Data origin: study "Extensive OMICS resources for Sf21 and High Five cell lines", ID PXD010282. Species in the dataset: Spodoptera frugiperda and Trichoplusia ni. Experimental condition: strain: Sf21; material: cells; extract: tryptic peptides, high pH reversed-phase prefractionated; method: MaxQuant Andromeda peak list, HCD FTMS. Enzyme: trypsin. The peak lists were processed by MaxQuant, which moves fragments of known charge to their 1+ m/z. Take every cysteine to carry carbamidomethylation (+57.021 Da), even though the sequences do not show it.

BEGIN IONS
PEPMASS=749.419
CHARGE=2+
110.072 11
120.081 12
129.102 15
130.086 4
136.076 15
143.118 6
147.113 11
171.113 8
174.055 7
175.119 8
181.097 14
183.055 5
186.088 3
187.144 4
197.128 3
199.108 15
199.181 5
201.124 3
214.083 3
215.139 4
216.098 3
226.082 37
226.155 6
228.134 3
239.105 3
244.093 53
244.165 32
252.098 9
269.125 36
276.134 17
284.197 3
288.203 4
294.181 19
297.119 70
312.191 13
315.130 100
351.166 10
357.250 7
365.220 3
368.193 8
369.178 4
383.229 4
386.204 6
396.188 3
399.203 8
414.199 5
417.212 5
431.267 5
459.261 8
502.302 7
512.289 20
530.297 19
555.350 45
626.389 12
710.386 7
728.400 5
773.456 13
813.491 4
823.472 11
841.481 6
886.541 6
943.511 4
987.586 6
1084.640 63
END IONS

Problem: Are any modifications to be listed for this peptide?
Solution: The answer is no.

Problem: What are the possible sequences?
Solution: ENAVPTIFAPTLPK
Chance of being right: 99%
Not ruled out: none

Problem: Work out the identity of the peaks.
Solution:
y1	147.113
y2	244.165
y3	357.250
y5	555.350
y6	626.389
y7	773.456
y8	886.541
y9	987.586
y10	1084.640
b2	244.093
b3	315.130
b4	414.199
y1-18	129.102
y1-17	130.086
y2-18	226.155
b2-18	226.082
b3-18	297.119
b4-18	396.188
a2	216.098
a4	386.204
int. AV-28	143.118
int. AV	171.113
int. PT-18	181.097
int. NA	186.088
int. TI-28	187.144
int. VP	197.128
int. PT	199.108
int. TI	215.139
int. PTI-18	294.181
int. PTI	312.191
int. APTL	383.229
int. FAPT	417.212
int. PTIF	459.261
int. PTIFA	530.297
imm(F)	120.081

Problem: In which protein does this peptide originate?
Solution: SFRICE_027821 (SFRICE_027821, A0A2H1W3U0, Spodoptera frugiperda), residues 76 to 89.

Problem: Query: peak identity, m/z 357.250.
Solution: The peak at m/z 357.250 is the ion y3, which here means the last 3 residues (LPK), charge 1+.

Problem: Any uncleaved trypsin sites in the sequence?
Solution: Count: 0.

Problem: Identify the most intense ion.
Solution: The peak at m/z 315.130 is the ion b3, which here means the first 3 residues (ENA), charge 1+.